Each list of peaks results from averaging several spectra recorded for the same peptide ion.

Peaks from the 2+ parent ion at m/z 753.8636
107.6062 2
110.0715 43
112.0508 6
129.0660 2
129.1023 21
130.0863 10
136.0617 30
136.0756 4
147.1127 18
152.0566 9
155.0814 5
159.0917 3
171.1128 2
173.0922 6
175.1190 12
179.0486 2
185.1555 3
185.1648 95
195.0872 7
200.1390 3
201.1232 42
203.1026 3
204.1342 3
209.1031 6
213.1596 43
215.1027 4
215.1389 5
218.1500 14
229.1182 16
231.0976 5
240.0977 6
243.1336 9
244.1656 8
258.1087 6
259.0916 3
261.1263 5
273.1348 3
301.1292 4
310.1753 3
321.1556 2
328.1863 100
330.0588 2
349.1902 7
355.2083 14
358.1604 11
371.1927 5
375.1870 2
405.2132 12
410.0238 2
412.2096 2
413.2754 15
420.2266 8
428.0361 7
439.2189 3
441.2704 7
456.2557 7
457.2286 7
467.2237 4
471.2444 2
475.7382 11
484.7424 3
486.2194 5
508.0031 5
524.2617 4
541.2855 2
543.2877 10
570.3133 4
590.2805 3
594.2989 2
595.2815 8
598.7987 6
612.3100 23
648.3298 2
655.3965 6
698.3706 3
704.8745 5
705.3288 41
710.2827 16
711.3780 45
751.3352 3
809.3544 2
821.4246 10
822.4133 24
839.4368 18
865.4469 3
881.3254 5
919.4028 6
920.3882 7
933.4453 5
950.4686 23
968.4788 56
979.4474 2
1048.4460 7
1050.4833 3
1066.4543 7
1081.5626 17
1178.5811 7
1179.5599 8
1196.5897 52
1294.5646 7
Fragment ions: y1 +K at 147.1127, y2 +A at 218.1500, y3 +H at 355.2083, y4 +T at 456.2557, y5 +S at 543.2877, y6 +S(ph) at 710.2827, y7 +V at 809.3544, y9 +EQ at 1066.4543, y11 +DI at 1294.5646, b2 +LV at 213.1596, b3 +D at 328.1863, b4 +I at 441.2704, b5 +E at 570.3133, b6 +Q at 698.3706, y1-H2O at 129.1023, y1-NH3 at 130.0863, y2-H2O at 200.1390, y2-NH3 at 201.1232, y6-H3PO4 at 612.3100, y7-H3PO4 at 711.3780, y8-H3PO4 at 839.4368, y8-H2O at 919.4028, y8-NH3 at 920.3882, y9-H3PO4 at 968.4788, y9-H2O at 1048.4460, y9-H3PO4(2+) at 484.7424, y10-H3PO4 at 1081.5626, y10-H3PO4(2+) at 541.2855, y11-H3PO4 at 1196.5897, y11-H3PO4(2+) at 598.7987, y12-H3PO4(2+) at 648.3298, b3-H2O at 310.1753, a2 at 185.1648, a4 at 413.2754, precursor-H3PO4(2+) at 704.8745, int HA at 209.1031, int VD at 215.1027, int IE-CO at 215.1389, int DI at 229.1182, int EQ-H2O at 240.0977, int IE at 243.1336, int EQ at 258.1087, int DIE at 358.1604, int IEQ at 371.1927, int VDIE at 457.2286, int DIEQ at 486.2194, immonium H at 110.0715
Best candidate: LVDIEQVS(ph)STHAK
Assignment confidence: 95%
Calculated mass: 1505.7127 Da | Bond coverage: 11 of 12 | Protein: DNA-directed RNA polymerase subunit alpha (rpoA, P0A7Z4) | Species: Escherichia coli | Order not fixed by the main ion series: L1-V2

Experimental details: Material from Escherichia coli was analysed. Tandem mass spectra were obtained by HCD.